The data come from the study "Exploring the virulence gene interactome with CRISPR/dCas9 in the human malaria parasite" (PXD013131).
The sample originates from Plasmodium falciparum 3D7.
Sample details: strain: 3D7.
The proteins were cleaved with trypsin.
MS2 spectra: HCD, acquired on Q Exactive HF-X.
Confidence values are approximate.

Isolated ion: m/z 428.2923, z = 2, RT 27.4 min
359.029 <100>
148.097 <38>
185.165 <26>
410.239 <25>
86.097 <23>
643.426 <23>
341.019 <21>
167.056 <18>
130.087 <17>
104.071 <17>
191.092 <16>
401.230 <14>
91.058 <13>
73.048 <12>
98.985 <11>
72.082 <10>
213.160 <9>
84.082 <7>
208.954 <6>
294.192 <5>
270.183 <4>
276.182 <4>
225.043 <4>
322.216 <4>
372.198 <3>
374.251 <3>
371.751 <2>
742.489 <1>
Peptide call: LVGIVAKR, very likely
Mods: none
Calculated monoisotopic mass: 854.5702 Da
Explained intensity: 26%
Cleavages seen: 4 of 7
Protein: Heat shock protein 70 (PF3D7_1134000, Q8II24)
Protein positions: 88-95
Neutral mass: 854.570 Da
What each peak is: 72.08 -> immonium V; 84.08 -> immonium K-NH3; 86.10 -> immonium L/I; 185.17 -> a2; 213.16 -> b2; 270.18 -> b3; 322.22 -> y6^2; 371.75 -> y7^2; 374.25 -> y3; 643.43 -> y6; 742.49 -> y7